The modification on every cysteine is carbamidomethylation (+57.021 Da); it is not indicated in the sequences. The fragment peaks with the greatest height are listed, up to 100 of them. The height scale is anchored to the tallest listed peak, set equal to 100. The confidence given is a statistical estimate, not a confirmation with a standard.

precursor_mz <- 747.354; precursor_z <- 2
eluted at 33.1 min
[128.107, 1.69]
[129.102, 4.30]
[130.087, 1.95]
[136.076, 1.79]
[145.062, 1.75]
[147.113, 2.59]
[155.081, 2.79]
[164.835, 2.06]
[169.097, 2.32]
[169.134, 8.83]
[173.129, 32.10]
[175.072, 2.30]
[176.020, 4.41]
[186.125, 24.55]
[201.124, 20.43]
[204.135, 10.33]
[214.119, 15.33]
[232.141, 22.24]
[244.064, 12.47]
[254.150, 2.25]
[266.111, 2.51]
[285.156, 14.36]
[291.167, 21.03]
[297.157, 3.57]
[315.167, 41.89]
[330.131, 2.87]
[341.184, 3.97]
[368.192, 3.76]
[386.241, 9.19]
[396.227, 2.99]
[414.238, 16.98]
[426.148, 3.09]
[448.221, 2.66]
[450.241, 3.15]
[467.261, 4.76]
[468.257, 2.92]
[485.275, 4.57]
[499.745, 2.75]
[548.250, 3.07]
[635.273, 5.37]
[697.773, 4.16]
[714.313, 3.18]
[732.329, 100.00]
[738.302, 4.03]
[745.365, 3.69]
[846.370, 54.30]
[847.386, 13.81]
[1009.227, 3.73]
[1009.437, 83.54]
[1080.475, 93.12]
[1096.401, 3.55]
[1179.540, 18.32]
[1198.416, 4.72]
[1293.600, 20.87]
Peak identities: Imm-Y = 136.08, internal SG = 145.06, a2 = 173.13, internal VN-28 = 186.13, b2 = 201.12, internal VN = 214.12, y2 = 232.14, internal NVA = 285.16, b3-18 = 297.16, b3 = 315.17, a4 = 386.24, b4-18 = 396.23, b4 = 414.24, internal NVAY = 448.22, b5-18 = 467.26, b5 = 485.28, y6 = 548.25, y7 = 635.27, y8-18 = 714.31, y8 = 732.33, b7-17 = 745.37, y9 = 846.37, y10 = 1009.44, y11 = 1080.48, y12 = 1179.54, y13 = 1293.60
Top candidate: TVNVAYNPSGSGDGR
Confidence in the match: confident
Modifications: none | Backbone bonds with an ion: 9 of 14 | Residues whose order the peaks leave open: T1-V2, G10-D13, G14-R15

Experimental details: Protein digestion was performed with trypsin. Instrument used: Q Exactive. Fragmentation used: HCD.